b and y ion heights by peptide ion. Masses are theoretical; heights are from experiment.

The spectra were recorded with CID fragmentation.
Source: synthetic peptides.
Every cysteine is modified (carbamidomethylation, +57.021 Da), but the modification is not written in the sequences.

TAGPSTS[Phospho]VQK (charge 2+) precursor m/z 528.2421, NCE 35
173.092 | 9 <b2>,
230.114 | 4 <b3>,
275.171 | 3 <y2>,
321.647 | 2 <y5++>,
327.166 | 4 <b4>,
365.163 | 2 <y6++>,
374.240 | 3 <y3>,
413.689 | 15 <y7++>,
414.198 | 12 <b5>,
442.200 | 100 <y8++>,
477.718 | 14 <y9++>,
515.246 | 3 <b6>,
541.238 | 1 <y4>,
642.286 | 2 <y5>,
729.318 | 8 <y6>,
781.313 | 3 <b8>,
826.371 | 6 <y7>,
883.392 | 27 <y8>,
909.371 | 3 <b9>

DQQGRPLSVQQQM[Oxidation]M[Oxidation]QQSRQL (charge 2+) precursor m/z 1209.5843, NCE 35
1080.008 | 8 <b18++>,
1088.042 | 69 <y18++>,
1144.037 | 23 <b19++>,
1152.071 | 100 <y19++>

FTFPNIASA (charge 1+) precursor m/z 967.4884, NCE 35
361.208 | 1 <y4>,
396.192 | 10 <b3>,
572.304 | 100 <y6>,
607.287 | 9 <b5>,
719.372 | 50 <y7>,
720.372 | 57 <b6>,
791.409 | 60 <b7>,
820.420 | 2 <y8>,
878.441 | 29 <b8>

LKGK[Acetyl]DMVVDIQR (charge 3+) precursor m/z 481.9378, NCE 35
175.119 | 4 <y1>,
242.186 | 7 <b2>,
266.148 | 4 <y4++>,
303.178 | 16 <y2>,
315.682 | 64 <y5++>,
358.194 | 7 <b6++>,
365.216 | 9 <y6++>,
407.728 | 79 <b7++>,
416.262 | 26 <y3>,
430.737 | 3 <y7++>,
457.262 | 73 <b8++>,
469.313 | 3 <b4>,
514.776 | 29 <b9++>,
531.289 | 99 <y4>,
571.318 | 12 <b10++>,
573.303 | 8 <y9++>,
584.340 | 4 <b5>,
601.814 | 3 <y10++>,
630.357 | 100 <y5>,
635.347 | 9 <b11++>,
665.861 | 1 <y11++>,
715.381 | 14 <b6>,
729.425 | 6 <y6>,
814.449 | 42 <b7>,
913.518 | 3 <b8>,
1028.544 | 1 <b9>

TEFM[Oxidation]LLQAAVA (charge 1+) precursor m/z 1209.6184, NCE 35
751.370 | 4 <b6>,
832.460 | 2 <y8>,
879.428 | 9 <b7>,
950.465 | 12 <b8>,
979.528 | 5 <y9>,
1021.502 | 34 <b9>,
1120.571 | 100 <b10>

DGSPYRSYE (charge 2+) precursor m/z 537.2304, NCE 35
173.056 | 5 <b2>,
260.088 | 23 <b3>,
311.124 | 9 <y2>,
357.140 | 2 <b4>,
398.156 | 9 <y3>,
407.690 | 96 <y6++>,
451.206 | 38 <y7++>,
463.704 | 33 <b8++>,
479.717 | 7 <y8++>,
520.204 | 38 <b5>,
554.257 | 11 <y4>,
676.305 | 15 <b6>,
717.320 | 11 <y5>,
763.337 | 9 <b7>,
814.373 | 100 <y6>,
901.405 | 4 <y7>,
926.400 | 52 <b8>

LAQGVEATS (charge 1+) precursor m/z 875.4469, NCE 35
313.187 | 2 <b3>,
469.277 | 12 <b5>,
563.267 | 5 <y6>,
598.320 | 18 <b6>,
669.357 | 40 <b7>,
691.326 | 29 <y7>,
762.363 | 1 <y8>,
770.404 | 100 <b8>

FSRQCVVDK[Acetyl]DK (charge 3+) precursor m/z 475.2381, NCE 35
147.113 | 2 <y1>,
235.108 | 2 <b2>,
260.137 | 3 <b4++>,
262.140 | 2 <y2>,
323.674 | 5 <y5++>,
340.153 | 9 <b5++>,
373.208 | 4 <y6++>,
389.687 | 58 <b6++>,
391.209 | 4 <b3>,
432.245 | 9 <y3>,
439.221 | 21 <b7++>,
453.223 | 3 <y7++>,
496.735 | 4 <b8++>,
519.267 | 5 <b4>,
547.272 | 61 <y4>,
581.787 | 2 <b9++>,
595.303 | 11 <y9++>,
638.819 | 17 <y10++>,
639.301 | 4 <b10++>,
646.341 | 100 <y5>,
679.298 | 8 <b5>,
745.409 | 6 <y6>,
778.366 | 19 <b6>,
877.435 | 2 <b7>

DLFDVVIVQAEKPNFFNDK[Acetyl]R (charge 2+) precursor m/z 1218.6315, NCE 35
345.224 | 6 <y2>,
376.187 | 2 <b3>,
460.251 | 1 <y3>,
491.214 | 4 <b4>,
574.294 | 6 <y4>,
590.282 | 10 <b5>,
689.350 | 16 <b6>,
704.354 | 1 <y11++>,
721.363 | 4 <y5>,
768.384 | 1 <y12++>,
784.920 | 3 <b14++>,
802.435 | 14 <b7>,
817.918 | 4 <y13++>,
868.431 | 4 <y6>,
874.460 | 9 <y14++>,
901.503 | 9 <b8>,
923.994 | 6 <y15++>,
973.528 | 17 <y16++>,
982.474 | 4 <y7>,
1029.562 | 2 <b9>,
1031.042 | 3 <y17++>,
1079.527 | 100 <y8>,
1100.599 | 11 <b10>,
1104.576 | 3 <y18++>,
1161.118 | 16 <y19++>,
1207.622 | 24 <y9>,
1229.641 | 2 <b11>,
1336.664 | 19 <y10>,
1407.702 | 27 <y11>,
1535.760 | 19 <y12>,
1568.832 | 1 <b14>,
1634.828 | 24 <y13>,
1747.913 | 11 <y14>,
1846.981 | 4 <y15>,
1977.012 | 1 <b17>

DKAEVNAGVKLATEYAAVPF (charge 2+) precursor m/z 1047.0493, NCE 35
543.277 | 2 <b5>,
728.357 | 1 <b7>,
785.379 | 1 <b8>,
830.931 | 2 <b16++>,
866.449 | 9 <b17++>,
884.447 | 6 <b9>,
897.435 | 1 <y8>,
915.983 | 100 <b18++>,
964.510 | 2 <b19++>,
989.536 | 1 <y19++>,
1012.542 | 1 <b10>,
1125.626 | 2 <b11>,
1196.663 | 2 <b12>,
1426.754 | 1 <b14>,
1731.891 | 1 <b17>,
1830.960 | 5 <b18>

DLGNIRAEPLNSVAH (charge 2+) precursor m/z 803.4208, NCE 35
227.114 | 4 <y2>,
326.182 | 4 <y3>,
400.183 | 2 <b4>,
413.214 | 5 <y4>,
483.754 | 2 <b9++>,
513.267 | 2 <b5>,
527.257 | 7 <y5>,
540.296 | 2 <b10++>,
547.291 | 2 <y10++>,
597.317 | 5 <b11++>,
603.833 | 3 <y11++>,
640.341 | 14 <y6>,
660.855 | 3 <y12++>,
669.368 | 7 <b6>,
689.365 | 10 <y13++>,
690.367 | 5 <b13++>,
725.886 | 9 <b14++>,
737.394 | 50 <y7>,
740.405 | 7 <b7>,
745.907 | 86 <y14++>,
866.437 | 3 <y8>,
869.448 | 66 <b8>,
937.474 | 6 <y9>,
966.500 | 2 <b9>,
1079.584 | 17 <b10>,
1093.575 | 5 <y10>,
1193.627 | 14 <b11>,
1206.659 | 1 <y11>,
1280.659 | 10 <b12>,
1379.728 | 58 <b13>,
1450.765 | 100 <b14>

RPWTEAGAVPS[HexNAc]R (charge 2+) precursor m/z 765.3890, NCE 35
254.161 | 34 <b2>,
371.188 | 1 <b6++>,
395.209 | 1 <y6++>,
399.698 | 1 <b7++>,
430.727 | 3 <y7++>,
435.217 | 2 <b8++>,
440.240 | 6 <b3>,
465.230 | 1 <y2>,
484.751 | 2 <b9++>,
495.249 | 2 <y8++>,
533.277 | 1 <b10++>,
541.288 | 5 <b4>,
562.283 | 94 <y3>,
638.812 | 4 <y10++>,
661.352 | 12 <y4>,
670.331 | 84 <b5>,
678.333 | 8 <b11++>,
687.338 | 6 <y11++>,
741.368 | 12 <b6>,
789.410 | 15 <y6>,
798.389 | 8 <b7>,
860.447 | 97 <y7>,
869.426 | 25 <b8>,
968.495 | 98 <b9>,
989.490 | 9 <y8>,
1065.548 | 1 <b10>,
1090.537 | 21 <y9>,
1276.617 | 68 <y10>,
1355.659 | 29 <b11>,
1373.670 | 100 <y11>

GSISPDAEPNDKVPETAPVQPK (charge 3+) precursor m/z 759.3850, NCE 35
345.177 | 4 <b4>,
483.766 | 43 <y9++>,
568.345 | 15 <y5>,
597.348 | 1 <y11++>,
639.382 | 4 <y6>,
655.815 | 22 <b13++>,
704.341 | 2 <b14++>,
711.883 | 3 <y13++>,
740.430 | 8 <y7>,
819.386 | 2 <b16++>,
824.931 | 3 <y15++>,
854.905 | 12 <b17++>,
860.449 | 3 <y16++>,
869.473 | 3 <y8>,
917.963 | 3 <y17++>,
966.525 | 100 <y9>,
968.432 | 6 <b10>,
1010.005 | 17 <y19++>,
1016.995 | 3 <b20++>,
1066.547 | 2 <y20++>,
1310.622 | 16 <b13>

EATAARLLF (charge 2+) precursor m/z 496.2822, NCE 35
166.086 | 94 <y1>,
201.087 | 7 <b2>,
279.170 | 21 <y2>,
302.135 | 4 <b3>,
345.719 | 1 <y6++>,
357.201 | 4 <b7++>,
373.172 | 7 <b4>,
392.254 | 12 <y3>,
396.242 | 22 <y7++>,
413.743 | 100 <b8++>,
548.355 | 40 <y4>,
600.310 | 6 <b6>,
619.393 | 42 <y5>,
690.430 | 19 <y6>,
713.394 | 18 <b7>,
791.477 | 24 <y7>,
826.478 | 74 <b8>